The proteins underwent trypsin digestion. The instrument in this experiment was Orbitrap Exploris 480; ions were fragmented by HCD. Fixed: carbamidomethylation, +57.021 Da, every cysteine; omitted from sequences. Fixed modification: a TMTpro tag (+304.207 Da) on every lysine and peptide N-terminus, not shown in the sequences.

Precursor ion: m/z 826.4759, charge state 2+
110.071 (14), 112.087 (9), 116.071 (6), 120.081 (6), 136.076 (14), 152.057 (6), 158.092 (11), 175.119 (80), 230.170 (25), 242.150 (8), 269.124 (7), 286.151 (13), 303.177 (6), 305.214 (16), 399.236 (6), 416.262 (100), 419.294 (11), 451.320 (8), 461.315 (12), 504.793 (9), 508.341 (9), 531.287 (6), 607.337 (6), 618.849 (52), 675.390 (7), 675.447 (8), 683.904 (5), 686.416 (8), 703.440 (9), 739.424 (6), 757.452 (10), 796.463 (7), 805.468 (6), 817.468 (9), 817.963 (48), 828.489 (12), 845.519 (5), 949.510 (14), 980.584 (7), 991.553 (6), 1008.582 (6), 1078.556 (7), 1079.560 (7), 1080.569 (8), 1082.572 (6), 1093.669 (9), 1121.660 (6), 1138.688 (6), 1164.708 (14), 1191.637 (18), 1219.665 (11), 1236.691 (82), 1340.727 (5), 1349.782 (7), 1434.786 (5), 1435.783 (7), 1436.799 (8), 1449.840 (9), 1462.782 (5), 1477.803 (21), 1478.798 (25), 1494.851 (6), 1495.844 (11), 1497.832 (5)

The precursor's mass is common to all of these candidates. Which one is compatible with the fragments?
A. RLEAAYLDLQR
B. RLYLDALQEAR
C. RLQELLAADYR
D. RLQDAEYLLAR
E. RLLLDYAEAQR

Option A: RLEAAYLDLQR. b and y ions matched to peaks: 18 for A, 5 for B, 5 for C, 5 for D and 8 for E.

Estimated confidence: firm
Annotation: y_1 (175.119); y_2 (303.177); y_3 (416.262); y_4 (531.287); y_8 (949.510); y_9 (1078.556); y_10 (1191.637); b_1 (461.315); b_3 (703.440); b_5 (845.519); b_6 (1008.582); b_6++ (504.793); b_7 (1121.660); b_8 (1236.691); b_8++ (618.849); b_9 (1349.782); b_9++ (675.390); b_10++ (739.424); y_1-NH3 (158.092); y_2-NH3 (286.151); y_3-NH3 (399.236); b_3-NH3 (686.416); b_4-NH3 (757.452); b_5-NH3 (828.489); b_6-NH3 (991.553); b_8-NH3 (1219.665); a_3 (675.447); a_6 (980.584); a_7 (1093.669); p-H2O++ (817.468); p-NH3++ (817.963); int(LQ) (242.150); imm. R-NH3 (112.087); imm. Y (136.076); tag ion (305.214); y_9 isotope (1079.560); y_9 2nd isotope (1080.569)